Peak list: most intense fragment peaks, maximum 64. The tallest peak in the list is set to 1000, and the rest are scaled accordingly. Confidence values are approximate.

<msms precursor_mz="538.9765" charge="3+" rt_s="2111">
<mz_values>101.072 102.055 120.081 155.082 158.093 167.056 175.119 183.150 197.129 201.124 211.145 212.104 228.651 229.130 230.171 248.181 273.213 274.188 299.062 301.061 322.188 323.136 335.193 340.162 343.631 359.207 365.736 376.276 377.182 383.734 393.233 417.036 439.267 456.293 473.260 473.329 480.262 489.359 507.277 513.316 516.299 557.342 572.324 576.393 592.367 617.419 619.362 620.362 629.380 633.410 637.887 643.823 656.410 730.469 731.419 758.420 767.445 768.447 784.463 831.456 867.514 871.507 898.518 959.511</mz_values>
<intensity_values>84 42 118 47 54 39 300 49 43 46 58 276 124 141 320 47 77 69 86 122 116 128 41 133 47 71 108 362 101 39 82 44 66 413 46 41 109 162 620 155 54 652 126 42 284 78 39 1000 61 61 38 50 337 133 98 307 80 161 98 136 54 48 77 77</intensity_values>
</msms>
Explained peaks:
175.119: y1 +R
456.293: y4 +PLA
228.651: y4++
557.342: y5 +T
656.410: y6 +V
784.463: y7 +Q
898.518: y8 +N
393.233: b1 +(+229.16)-Y
507.277: b2 +N
620.362: b3 +L
831.456: b5 +PN
959.511: b6 +Q
158.093: y1-NH3
229.130: y2-NH3
439.267: y4-NH3
767.445: y7-NH3
383.734: y7-H2O++
592.367: a3
183.150: LP-CO internal
201.124: VT internal
211.145: LP internal
212.104: PN internal
340.162: PNQ internal
101.072: imm Q
230.171: intact tag
Candidate peptides:
- (+229.16)-YNLPNQVTPLAR, secure, 99%
PTMs: a TMT 6/10/11-plex tag on the N-terminus
Formula: C70[13C]4H120N19[15N]O20
Monoisotopic mass: 1613.9092 Da
Precursor error: -1.0 ppm
Backbone bonds with an ion: 9 of 11
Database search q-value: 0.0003
Source protein: Protein bassoon (Bsn, O88737)
Protein's organism: Mus musculus
Observed mass: 1613.908 Da
Residues whose order the peaks leave open: P9-A11

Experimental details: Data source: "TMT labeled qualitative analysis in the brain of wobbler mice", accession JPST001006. Species sampled: Mus musculus. Conditions of this sample: material: brain; tmt mix: wobbler and wild type; fraction: 12. Digestion was done with trypsin. The mass spectrometer was Q Exactive.